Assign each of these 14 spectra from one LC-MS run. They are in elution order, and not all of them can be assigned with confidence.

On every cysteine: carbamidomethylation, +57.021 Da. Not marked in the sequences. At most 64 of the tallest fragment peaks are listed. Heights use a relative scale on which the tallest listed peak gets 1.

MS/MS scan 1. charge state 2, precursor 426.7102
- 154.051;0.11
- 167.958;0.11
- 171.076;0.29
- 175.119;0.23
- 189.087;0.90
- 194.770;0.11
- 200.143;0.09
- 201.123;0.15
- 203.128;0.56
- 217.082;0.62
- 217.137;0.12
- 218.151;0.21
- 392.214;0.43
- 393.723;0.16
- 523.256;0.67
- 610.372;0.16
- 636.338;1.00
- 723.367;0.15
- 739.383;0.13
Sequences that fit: {"SELMSSAK": "98%"}
Modifications: none
Explained intensity: 64%
Neutral mass: 851.406 Da
Matched peaks:
189.087	a2
201.123	y2-NH3
217.082	b2
218.151	y2
392.214	y4
523.256	y5
636.338	y6

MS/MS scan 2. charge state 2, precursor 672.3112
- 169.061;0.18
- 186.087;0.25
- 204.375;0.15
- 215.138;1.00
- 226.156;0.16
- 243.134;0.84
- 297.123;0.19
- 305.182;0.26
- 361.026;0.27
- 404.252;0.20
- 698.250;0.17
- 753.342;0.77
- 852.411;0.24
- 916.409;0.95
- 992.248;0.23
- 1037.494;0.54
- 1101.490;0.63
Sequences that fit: {"LEGQYSM(+15.99)DVASK": "90%"}
Modifications: oxidation on M7
Explained intensity: 81%
Neutral mass: 1342.608 Da
Matched peaks:
186.087	GQ internal
215.138	a2
243.134	b2
305.182	y3
404.252	y4
753.342	y7
852.411	y8-CH4SO
916.409	y8
1037.494	y10-CH4SO
1101.490	y10

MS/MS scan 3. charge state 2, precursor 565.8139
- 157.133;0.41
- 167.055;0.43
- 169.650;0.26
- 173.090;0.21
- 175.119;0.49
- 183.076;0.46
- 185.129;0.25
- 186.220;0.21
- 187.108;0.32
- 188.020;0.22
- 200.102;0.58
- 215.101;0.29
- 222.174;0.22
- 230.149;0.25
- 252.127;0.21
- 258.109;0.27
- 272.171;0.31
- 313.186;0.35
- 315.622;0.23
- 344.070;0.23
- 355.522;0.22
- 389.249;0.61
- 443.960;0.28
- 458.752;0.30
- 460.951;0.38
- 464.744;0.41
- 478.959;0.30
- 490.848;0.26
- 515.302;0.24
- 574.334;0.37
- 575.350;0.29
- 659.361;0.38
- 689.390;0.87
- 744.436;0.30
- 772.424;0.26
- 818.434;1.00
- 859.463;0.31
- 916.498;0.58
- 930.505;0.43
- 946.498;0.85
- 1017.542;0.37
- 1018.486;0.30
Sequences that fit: {"LAQENSVLTR": "99%"}
Modifications: none
Explained intensity: 38%
Neutral mass: 1129.613 Da
Matched peaks:
157.133	a2
175.119	y1
185.129	b2
313.186	b3
389.249	y3
464.744	y8-H2O^2+
575.350	y5
689.390	y6
818.434	y7
946.498	y8
1017.542	y9

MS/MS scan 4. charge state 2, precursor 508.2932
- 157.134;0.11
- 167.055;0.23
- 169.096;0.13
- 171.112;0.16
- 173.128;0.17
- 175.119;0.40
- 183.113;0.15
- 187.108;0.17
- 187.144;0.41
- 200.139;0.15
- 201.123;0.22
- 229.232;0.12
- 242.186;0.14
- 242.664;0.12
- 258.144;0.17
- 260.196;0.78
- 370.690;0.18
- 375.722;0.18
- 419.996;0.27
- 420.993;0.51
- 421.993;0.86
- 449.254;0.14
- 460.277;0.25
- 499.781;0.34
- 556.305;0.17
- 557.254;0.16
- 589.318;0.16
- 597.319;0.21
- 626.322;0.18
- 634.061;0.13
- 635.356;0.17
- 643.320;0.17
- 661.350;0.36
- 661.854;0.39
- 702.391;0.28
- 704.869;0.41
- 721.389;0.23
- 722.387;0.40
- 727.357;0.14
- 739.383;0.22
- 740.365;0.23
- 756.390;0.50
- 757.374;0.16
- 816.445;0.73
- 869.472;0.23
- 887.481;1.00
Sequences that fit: {"KANLEAELK": "99%"}
Modifications: none
Explained intensity: 36%
Neutral mass: 1014.572 Da
Matched peaks:
183.113	b2-NH3
200.139	b2
242.186	y2-H2O
260.196	y2
460.277	y4
499.781	precursor-NH3^2+
556.305	b5
589.318	y5
756.390	b7
816.445	y7
869.472	b8
887.481	y8

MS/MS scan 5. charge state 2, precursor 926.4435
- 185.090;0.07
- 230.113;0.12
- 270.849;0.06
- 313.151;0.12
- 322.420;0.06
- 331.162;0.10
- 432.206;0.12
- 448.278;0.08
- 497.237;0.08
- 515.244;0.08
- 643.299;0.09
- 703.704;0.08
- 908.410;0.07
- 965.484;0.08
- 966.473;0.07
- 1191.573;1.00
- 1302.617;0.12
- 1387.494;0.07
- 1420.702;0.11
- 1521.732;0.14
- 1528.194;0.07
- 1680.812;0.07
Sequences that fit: {"TTQTTQPESVDESSLTK": "90%"}
Modifications: none
Explained intensity: 78%
Neutral mass: 1850.872 Da
Matched peaks:
185.090	b2-H2O
230.113	TQ internal
313.151	b3-H2O
331.162	b3
432.206	b4
448.278	y4
515.244	b5-H2O
643.299	b6-H2O
965.484	y9
1191.573	y11
1302.617	y12-NH3
1420.702	y13
1521.732	y14

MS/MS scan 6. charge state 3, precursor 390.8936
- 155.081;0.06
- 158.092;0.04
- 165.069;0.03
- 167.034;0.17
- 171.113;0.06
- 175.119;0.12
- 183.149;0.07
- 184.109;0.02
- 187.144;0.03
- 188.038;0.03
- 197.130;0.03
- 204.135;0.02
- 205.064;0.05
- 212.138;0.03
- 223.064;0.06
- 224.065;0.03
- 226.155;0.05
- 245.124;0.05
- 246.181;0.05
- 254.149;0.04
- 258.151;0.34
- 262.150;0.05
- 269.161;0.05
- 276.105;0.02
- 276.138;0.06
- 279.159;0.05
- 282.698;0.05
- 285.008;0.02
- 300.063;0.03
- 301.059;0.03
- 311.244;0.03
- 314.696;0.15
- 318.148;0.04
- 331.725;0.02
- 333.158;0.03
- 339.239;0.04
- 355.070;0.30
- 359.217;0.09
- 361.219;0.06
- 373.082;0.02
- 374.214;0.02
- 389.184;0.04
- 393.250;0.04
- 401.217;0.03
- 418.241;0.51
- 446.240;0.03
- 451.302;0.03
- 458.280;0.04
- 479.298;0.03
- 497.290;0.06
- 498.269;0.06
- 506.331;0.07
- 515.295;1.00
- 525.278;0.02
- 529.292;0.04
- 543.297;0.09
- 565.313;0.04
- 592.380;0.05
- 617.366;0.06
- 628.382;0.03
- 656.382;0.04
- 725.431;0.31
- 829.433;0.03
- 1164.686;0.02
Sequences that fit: {"LGM(+15.99)KPIPGVSR": "99%"}
Modifications: oxidation on M3
Explained intensity: 67%
Neutral mass: 1169.659 Da
Matched peaks:
155.081	PG internal
158.092	y1-NH3
171.113	b2
175.119	y1
205.064	GM(+15.99) internal
226.155	KP internal
245.124	y2-NH3
254.149	b3-CH4SO
258.151	y5^2+
262.150	y2
276.138	M(+15.99)K internal
314.696	y6^2+
318.148	b3
333.158	GM(+15.99)K internal
339.239	KPI internal
361.219	y3
401.217	y4-NH3
418.241	y4
446.240	b4
479.298	b5-CH4SO
497.290	y5-H2O
498.269	y5-NH3
515.295	y5
529.292	y10^2+
543.297	b5
592.380	b6-CH4SO
628.382	y6
656.382	b6
725.431	y7

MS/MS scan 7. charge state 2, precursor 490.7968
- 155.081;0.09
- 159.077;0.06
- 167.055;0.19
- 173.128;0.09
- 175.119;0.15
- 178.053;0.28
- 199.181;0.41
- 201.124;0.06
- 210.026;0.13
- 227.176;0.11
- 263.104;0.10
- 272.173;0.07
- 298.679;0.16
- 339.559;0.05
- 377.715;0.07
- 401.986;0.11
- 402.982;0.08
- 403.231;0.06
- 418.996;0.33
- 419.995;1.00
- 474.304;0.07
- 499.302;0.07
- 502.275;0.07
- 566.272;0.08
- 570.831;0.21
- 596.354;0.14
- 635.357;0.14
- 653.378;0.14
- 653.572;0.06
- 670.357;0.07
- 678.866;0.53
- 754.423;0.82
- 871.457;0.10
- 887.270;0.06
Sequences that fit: {"LITGPQVPR": "99%"}
Modifications: none
Explained intensity: 35%
Neutral mass: 979.579 Da
Matched peaks:
175.119	y1
199.181	a2
227.176	b2
272.173	y2
298.679	y5^2+
377.715	y7^2+
499.302	y4
596.354	y5
653.378	y6
754.423	y7

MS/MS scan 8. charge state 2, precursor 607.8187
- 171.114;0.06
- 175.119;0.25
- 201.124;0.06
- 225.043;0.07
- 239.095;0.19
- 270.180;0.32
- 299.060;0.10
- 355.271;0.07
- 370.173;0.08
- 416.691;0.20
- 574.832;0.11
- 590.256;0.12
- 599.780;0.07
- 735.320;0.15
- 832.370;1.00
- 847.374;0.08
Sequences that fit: {"LGVIPGCGGTQR": "90%"}
Modifications: only the fixed ones
Explained intensity: 68%
Neutral mass: 1213.623 Da
Matched peaks:
171.114	b2
175.119	y1
270.180	b3
416.691	y8^2+
735.320	y7
832.370	y8

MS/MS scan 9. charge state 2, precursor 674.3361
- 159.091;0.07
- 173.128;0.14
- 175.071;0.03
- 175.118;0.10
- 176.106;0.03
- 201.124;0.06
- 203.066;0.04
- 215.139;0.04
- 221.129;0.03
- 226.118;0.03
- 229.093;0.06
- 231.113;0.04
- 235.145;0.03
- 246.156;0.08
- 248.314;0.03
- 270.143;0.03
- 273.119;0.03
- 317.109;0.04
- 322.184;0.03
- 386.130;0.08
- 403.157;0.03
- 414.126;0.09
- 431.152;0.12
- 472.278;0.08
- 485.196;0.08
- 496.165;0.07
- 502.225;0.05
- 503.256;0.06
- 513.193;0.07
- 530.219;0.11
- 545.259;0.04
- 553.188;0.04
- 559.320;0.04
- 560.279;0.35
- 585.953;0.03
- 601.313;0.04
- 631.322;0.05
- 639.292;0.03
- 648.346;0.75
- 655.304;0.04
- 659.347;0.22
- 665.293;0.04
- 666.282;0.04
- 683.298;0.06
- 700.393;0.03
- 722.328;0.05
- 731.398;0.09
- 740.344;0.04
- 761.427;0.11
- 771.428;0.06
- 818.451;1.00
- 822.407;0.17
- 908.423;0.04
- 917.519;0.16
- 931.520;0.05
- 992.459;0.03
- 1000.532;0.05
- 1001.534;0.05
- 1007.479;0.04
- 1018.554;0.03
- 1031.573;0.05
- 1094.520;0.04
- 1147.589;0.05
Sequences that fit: {"SDNNVGLPQTFR": "99%"}
Modifications: none
Explained intensity: 51%
Neutral mass: 1346.658 Da
Matched peaks:
175.071	a2
175.118	y1
203.066	b2
226.118	PQ internal
229.093	NN internal
317.109	b3
322.184	y2
403.157	a4
414.126	b4-NH3
431.152	b4
502.225	a5
513.193	b5-NH3
530.219	b5
631.322	y5-NH3
648.346	y5
683.298	b7-NH3
761.427	y6
818.451	y7
917.519	y8

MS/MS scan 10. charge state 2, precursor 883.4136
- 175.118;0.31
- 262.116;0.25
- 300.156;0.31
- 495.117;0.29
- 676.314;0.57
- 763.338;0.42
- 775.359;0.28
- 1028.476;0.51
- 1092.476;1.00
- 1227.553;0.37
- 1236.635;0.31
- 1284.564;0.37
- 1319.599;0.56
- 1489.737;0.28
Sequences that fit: {"IADFNLSNQSPDM(+15.99)AAR": "90%"}
Modifications: oxidation on M13
Explained intensity: 74%
Neutral mass: 1764.813 Da
Matched peaks:
175.118	y1
262.116	FN internal
300.156	b3
676.314	y6
763.338	y7
1028.476	y10-CH4SO
1092.476	y10
1284.564	b12-H2O
1319.599	y12

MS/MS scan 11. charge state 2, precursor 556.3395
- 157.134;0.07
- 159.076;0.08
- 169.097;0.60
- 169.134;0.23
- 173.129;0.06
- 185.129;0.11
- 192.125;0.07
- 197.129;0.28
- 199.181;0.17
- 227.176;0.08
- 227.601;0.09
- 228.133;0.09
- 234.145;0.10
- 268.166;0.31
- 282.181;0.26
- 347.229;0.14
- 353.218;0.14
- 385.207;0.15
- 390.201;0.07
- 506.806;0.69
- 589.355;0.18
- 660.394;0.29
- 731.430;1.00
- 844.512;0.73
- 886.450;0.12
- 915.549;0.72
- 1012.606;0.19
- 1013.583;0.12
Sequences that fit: {"VPAIAALELSK": "99%"}
Modifications: none
Explained intensity: 87%
Neutral mass: 1110.664 Da
Matched peaks:
157.134	AI-CO internal
169.097	PA internal
169.134	a2
185.129	AI internal
197.129	b2
234.145	y2
268.166	b3
282.181	PAI internal
347.229	y3
353.218	PAIA internal
385.207	AALE internal
506.806	y10^2+
589.355	y5
660.394	y6
731.430	y7
844.512	y8
915.549	y9
1012.606	y10

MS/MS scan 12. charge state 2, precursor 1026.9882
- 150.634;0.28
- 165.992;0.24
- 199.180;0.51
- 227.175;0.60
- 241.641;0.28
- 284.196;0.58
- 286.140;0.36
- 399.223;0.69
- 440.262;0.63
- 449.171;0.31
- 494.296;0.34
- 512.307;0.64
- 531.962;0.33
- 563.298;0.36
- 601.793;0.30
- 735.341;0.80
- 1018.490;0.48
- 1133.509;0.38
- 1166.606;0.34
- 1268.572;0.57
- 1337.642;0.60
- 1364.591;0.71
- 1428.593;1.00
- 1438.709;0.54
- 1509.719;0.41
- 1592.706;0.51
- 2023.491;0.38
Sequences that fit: {"ILGLDICADTM(+15.99)VGDQM(+15.99)IR": "90%"}
Modifications: oxidation on M11 and oxidation on M16
Explained intensity: 62%
Neutral mass: 2051.962 Da
Matched peaks:
199.180	a2
227.175	b2
284.196	b3
286.140	GLD internal
399.223	LGLD internal
494.296	b5-H2O
512.307	b5
563.298	y4
735.341	y6
1018.490	precursor-NH3^2+
1268.572	y11
1364.591	y12-CH4SO
1428.593	y12
1592.706	y14-CH4SO

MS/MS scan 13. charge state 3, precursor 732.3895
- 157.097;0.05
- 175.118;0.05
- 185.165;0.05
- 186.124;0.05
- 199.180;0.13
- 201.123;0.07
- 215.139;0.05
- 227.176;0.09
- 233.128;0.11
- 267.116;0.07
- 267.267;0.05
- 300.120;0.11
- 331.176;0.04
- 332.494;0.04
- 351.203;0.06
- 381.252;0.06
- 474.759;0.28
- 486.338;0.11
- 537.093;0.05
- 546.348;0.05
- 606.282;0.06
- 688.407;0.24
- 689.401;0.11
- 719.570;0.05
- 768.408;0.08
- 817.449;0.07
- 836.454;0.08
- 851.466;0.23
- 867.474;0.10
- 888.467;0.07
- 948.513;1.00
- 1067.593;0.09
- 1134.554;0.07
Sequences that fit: {"LLTAFTTSPSDIPYSDVVLR": "90%"}
Modifications: none
Explained intensity: 65%
Neutral mass: 2194.147 Da
Matched peaks:
175.118	y1
199.180	a2
215.139	LT internal
227.176	b2
300.120	PSD internal
381.252	b4-H2O
474.759	y8^2+
486.338	y4
688.407	y6
817.449	b8-H2O
851.466	y7
948.513	y8
1134.554	b11

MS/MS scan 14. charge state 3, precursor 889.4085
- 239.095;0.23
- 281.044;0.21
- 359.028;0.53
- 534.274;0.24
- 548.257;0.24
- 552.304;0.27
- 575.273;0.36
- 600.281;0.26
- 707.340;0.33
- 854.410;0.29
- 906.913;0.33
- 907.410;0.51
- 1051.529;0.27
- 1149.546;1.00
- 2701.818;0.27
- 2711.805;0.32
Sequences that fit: {"EGPYFIFPGGGTM(+15.99)FPDGAEQYIEK": "60%", "something else": "40%"}
Neutral mass: 2665.204 Da
Matched peaks:
552.304	y4
575.273	y10^2+
707.340	b6
854.410	b7
906.913	y17^2+
907.410	y17^2+ isotope
1149.546	y10

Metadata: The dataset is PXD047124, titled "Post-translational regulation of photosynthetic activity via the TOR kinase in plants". Species of origin: Nicotiana benthamiana. Agroinfiltrated leaves; biotin-labelled proteins enriched on streptavidin beads, or GFP-fusions immunoprecipitated with anti-GFP nanobody beads; on-bead or S-trap trypsin digestion; C18 nanoLC, Q Exactive Plus positive mode, top-10 DDA. Recorded for this sample: material: leaf; treatment: biotin labelling; extract: streptavidin enrichment of biotinylated proteins. Protease: trypsin. Fragmentation: HCD.